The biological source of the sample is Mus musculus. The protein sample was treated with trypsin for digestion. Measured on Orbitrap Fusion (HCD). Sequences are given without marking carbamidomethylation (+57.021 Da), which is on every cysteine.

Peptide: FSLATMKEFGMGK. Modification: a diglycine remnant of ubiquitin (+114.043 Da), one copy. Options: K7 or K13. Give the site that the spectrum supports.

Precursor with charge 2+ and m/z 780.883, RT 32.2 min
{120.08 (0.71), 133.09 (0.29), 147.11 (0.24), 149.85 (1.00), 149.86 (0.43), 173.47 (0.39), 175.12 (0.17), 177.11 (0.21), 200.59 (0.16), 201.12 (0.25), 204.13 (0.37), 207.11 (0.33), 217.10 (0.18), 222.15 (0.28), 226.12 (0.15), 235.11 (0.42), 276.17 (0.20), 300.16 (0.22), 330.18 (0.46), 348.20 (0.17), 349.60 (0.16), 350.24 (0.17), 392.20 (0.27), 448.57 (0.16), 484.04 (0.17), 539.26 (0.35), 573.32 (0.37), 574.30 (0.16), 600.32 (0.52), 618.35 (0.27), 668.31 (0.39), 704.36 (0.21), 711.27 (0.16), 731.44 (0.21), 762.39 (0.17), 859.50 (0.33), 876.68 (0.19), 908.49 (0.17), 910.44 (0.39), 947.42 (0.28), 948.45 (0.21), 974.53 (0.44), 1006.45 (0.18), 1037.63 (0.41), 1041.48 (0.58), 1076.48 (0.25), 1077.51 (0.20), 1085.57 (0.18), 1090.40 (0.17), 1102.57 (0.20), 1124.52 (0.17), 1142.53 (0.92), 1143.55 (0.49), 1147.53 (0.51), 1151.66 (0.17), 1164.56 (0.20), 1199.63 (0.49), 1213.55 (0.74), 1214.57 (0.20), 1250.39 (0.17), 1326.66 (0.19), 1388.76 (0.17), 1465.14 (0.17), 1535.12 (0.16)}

The evidence from y2 at 204.13, y5 at 539.26 and y6 at 668.31 fits K7 and not K13. site: K7 | peptide: FSLATMK(+114.04)EFGMGK.

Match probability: 99%
Fragment ions: 120.08: imm(F) | 147.11: y1 | 204.13: y2 | 207.11: a2 | 217.10: b2-H2O | 235.11: b2 | 330.18: b3-H2O | 348.20: b3 | 392.20: y4 | 539.26: y5 | 668.31: y6 | 910.44: y7 | 1041.48: y8 | 1124.52: y9-H2O | 1142.53: y9 | 1213.55: y10 | 1326.66: y11